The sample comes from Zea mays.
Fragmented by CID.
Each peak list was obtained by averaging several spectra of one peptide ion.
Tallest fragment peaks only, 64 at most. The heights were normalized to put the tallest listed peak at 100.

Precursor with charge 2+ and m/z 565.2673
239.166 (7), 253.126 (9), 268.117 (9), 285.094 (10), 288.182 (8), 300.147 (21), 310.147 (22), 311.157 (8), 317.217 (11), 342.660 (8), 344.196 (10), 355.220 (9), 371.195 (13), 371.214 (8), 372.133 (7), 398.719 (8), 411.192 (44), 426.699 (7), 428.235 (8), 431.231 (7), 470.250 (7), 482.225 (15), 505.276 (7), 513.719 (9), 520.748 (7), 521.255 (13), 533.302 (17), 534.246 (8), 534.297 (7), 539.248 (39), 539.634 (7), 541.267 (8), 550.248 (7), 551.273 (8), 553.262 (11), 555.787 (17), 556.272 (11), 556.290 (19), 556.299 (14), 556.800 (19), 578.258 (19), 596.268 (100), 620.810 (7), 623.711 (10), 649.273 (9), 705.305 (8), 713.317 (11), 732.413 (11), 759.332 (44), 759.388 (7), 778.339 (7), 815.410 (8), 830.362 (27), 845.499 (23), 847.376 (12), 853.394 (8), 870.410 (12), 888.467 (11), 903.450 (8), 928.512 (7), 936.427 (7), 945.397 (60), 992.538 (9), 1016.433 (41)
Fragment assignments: 253.126: y2 | 300.147: b3 | 310.147: y3 | 371.195: b4 | 411.192: y4 | 482.225: y5 | 534.246: b5 | 539.248: y6 | 578.258: y7-18 | 596.268: y7 | 759.332: y8 | 830.362: y9 | 945.397: y10 | 1016.433: y11
Best candidate: LADAYGGATGPH
Posterior probability: 99%
Calculated monoisotopic mass: 1128.5200 Da
Explained intensity: 49%
Backbone bonds with an ion: 10 of 11